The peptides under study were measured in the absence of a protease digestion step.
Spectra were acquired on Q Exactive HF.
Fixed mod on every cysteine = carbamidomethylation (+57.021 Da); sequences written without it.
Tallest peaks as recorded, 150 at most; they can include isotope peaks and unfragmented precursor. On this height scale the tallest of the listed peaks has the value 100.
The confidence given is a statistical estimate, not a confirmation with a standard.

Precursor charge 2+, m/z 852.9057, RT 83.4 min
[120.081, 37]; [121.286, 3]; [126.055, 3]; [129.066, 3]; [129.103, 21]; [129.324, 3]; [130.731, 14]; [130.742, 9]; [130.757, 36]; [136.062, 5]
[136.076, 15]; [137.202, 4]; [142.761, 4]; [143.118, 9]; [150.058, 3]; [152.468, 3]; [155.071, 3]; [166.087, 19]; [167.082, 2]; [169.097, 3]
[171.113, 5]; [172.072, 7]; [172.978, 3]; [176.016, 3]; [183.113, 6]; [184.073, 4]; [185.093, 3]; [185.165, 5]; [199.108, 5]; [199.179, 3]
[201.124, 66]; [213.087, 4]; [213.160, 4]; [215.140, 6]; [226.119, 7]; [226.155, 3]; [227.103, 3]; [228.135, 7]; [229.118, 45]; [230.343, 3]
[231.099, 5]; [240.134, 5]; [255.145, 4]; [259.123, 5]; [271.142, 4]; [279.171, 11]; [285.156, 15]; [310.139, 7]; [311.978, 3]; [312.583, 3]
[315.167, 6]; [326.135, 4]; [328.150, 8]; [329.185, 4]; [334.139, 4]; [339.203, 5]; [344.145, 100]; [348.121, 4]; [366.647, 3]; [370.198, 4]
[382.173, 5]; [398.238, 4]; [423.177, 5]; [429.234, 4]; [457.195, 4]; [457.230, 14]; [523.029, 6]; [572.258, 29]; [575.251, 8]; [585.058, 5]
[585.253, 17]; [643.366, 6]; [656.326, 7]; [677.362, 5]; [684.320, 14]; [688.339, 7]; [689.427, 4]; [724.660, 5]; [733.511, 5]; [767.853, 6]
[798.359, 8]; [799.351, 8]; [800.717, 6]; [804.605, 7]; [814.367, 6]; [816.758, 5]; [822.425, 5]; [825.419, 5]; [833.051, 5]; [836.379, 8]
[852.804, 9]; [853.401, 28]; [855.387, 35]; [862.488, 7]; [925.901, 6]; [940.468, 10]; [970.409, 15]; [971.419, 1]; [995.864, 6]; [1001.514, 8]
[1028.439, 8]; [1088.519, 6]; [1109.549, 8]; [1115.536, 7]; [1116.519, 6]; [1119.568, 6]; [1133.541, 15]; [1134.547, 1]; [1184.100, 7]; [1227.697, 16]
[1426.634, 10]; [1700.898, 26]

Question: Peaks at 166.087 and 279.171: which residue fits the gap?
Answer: Here the gap is 113.084, a match for leucine or isoleucine (L/I) with its residue mass of 113.084.

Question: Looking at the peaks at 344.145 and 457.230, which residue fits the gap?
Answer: A gap of 113.085 fits leucine or isoleucine (L/I), residue mass 113.084.

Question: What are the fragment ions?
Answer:
120.081	Imm-F
166.087	y1
201.124	a2
229.118	b2
271.142	internal-VNG
279.171	y2
285.156	internal-NGL
310.139	internal-PET-H2O
326.135	b3-H2O
328.150	internal-PET
344.145	b3
429.234	a4
457.195	internal-PETE
457.230	b4
572.258	b5
585.253	internal-PETEQ
677.362	y6
684.320	internal-PETEQV
798.359	b7
1028.439	b9
1115.536	y10-H2O
1116.519	y10-NH3
1133.541	y10
1134.547	y10 13C
1426.634	b13

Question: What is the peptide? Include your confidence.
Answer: DIDLDPETEQVNGLF
How sure: 99%
Not ruled out: -